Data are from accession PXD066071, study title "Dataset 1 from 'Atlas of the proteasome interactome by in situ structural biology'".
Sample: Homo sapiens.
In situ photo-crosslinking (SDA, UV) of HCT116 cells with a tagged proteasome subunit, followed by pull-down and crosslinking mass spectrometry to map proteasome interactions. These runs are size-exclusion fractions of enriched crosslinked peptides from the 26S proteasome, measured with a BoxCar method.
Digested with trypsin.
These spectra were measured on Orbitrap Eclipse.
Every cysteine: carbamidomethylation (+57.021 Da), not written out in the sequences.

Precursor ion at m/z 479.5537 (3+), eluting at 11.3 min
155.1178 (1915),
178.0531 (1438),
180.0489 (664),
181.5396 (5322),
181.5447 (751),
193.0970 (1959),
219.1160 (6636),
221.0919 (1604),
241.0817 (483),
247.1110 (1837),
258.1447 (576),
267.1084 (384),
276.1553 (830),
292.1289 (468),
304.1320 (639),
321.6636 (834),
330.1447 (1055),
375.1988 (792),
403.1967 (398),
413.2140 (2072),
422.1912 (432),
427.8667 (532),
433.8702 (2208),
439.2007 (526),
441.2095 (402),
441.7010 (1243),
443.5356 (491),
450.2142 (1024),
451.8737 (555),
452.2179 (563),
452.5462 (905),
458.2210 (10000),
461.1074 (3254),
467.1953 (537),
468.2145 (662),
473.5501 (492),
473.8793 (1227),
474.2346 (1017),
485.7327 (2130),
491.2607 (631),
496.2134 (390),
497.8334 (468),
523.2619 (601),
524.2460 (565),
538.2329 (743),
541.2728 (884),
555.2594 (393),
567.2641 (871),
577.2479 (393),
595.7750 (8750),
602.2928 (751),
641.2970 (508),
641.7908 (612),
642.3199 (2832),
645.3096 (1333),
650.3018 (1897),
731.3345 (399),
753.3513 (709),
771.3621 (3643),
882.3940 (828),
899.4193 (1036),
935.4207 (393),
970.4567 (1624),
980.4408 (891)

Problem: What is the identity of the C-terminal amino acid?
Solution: Lysine [K].

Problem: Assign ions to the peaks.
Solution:
276.1553  y2+
413.2140  y3+
541.2728  y4+
642.3199  y5+
321.6636  y5++
771.3621  y6+
899.4193  y7+
450.2142  y7++
970.4567  y8+
485.7327  y8++
567.2641  y9++
595.7750  y10++
645.3096  y11++
247.1110  b2+
304.1320  b3+
467.1953  b4+
538.2329  b5+
258.1447  y2-H2O+
523.2619  y4-H2O+
524.2460  y4-NH3+
753.3513  y6-H2O+
882.3940  y7-NH3+
441.2095  y7-H2O++
441.7010  y7-NH3++
403.1967  b4-CH4SO+
474.2346  b5-CH4SO+
602.2928  b6-CH4SO+
731.3345  b7-CH4SO+
219.1160  a2+
439.2007  a4+
458.2210  p-CH4SO+++
473.5501  p-H2O+++
473.8793  p-NH3+++
193.0970  internal-GY-CO
221.0919  internal-GY
267.1084  internal-HE
292.1289  internal-GYA
496.2134  internal-ETQH

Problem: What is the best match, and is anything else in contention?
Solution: M[Oxidation]VGYAQETQHEK
Estimated probability: 99%

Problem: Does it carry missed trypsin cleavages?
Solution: Count: 0.

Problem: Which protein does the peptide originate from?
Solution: 26S proteasome non-ATPase regulatory subunit 1 (PSMD1, Q99460), residues 532 to 543.

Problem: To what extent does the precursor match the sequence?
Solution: Theoretical m/z 479.5540; mass error -0.6 ppm.